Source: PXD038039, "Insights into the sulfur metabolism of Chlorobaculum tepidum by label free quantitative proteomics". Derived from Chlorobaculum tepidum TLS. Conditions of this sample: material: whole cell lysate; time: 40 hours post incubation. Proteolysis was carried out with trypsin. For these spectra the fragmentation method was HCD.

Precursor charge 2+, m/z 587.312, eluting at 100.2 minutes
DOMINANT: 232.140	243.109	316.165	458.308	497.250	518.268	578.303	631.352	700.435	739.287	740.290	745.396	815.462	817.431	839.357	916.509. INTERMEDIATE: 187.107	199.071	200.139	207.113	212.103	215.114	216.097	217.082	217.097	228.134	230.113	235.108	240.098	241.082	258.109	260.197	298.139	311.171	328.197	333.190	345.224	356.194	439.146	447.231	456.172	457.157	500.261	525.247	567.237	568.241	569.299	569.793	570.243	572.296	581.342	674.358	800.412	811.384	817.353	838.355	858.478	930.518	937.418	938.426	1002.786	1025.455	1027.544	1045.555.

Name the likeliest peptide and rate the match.
QETDLELLGR
Est. probability: 0.99
Alternatives: none close

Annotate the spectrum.
p-H2O++	578.303
y8	916.509
y4	458.308
y6	700.435
y7	815.462
y2	232.140
b4-NH3	457.157
y3-NH3	328.197
y3	345.224
b2-H2O	240.098
y9	1045.555
b2-NH3	241.082
b5-NH3	570.243
a2	230.113
b4-H2O	456.172
y2-NH3	215.114
b2	258.109
y9-H2O	1027.544
b7-H2O	811.384
Likely interfering peptide: GANLWLANTGR, 2+, precursor 586.81. Ions: b3 243.109, y3 333.190, b4 356.194, y4 447.231, y5 518.268, y6 631.352, y7 817.431, y8 930.518